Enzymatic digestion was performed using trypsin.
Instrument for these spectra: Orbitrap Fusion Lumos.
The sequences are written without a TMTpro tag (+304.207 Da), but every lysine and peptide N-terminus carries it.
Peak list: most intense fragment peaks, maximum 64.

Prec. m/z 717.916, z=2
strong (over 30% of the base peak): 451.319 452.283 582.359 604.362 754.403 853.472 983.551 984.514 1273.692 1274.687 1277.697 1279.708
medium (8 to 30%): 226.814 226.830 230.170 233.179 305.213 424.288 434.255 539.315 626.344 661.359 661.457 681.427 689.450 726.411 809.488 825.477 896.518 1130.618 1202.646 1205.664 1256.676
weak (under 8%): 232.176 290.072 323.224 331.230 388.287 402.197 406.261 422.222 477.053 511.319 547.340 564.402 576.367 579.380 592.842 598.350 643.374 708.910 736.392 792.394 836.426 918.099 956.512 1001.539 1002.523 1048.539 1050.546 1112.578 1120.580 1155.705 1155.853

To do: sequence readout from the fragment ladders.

The precursor has m/z 717.916 and charge 2+, which gives a neutral mass of 1433.817 Da.

y series, read from the C-terminus, beginning at water plus a proton (19.018):
y1 451.319: +432.301 = K(+304.21)
y2 582.359: +131.040 = M
y3 681.427: +99.068 = V
y4 809.488: +128.061 = Q
y5 896.518: +87.030 = S
y6 983.551: +87.033 = S
Subtract the last y ion from the whole peptide (MH+): 451.27 = F with the terminal +304.21

From the N-terminus, the b series, with one proton (1.007) as its origin:
b1 452.283: +451.276 = F with the terminal +304.21
b2 539.315: +87.032 = S
b3 626.344: +87.029 = S
b4 754.403: +128.059 = Q
b5 853.472: +99.069 = V
b6 984.514: +131.042 = M
MH+ less water exceeds the last b ion by 432.30, corresponding to K(+304.21)

The matched peptide is FSSQVMK, calculated mass 1433.820 Da.

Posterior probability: 99%
Fragment matches: tag ion (305.213) | int SSQV (402.197) | a(1)+ (424.288) | y(1)+ (451.319) | b(1)+ (452.283) | a(2)+ (511.319) | b(2)+ (539.315) | y(2)+ (582.359) | a(3)+ (598.350) | b(3)+ (626.344) | y(3)+ (681.427) | p-H2O++ (708.910) | a(4)+ (726.411) | b(4)-H2O+ (736.392) | b(4)+ (754.403) | y(4)+ (809.488) | a(5)+ (825.477) | b(5)+ (853.472) | y(5)+ (896.518) | a(6)+ (956.512) | y(6)+ (983.551) | b(6)+ (984.514)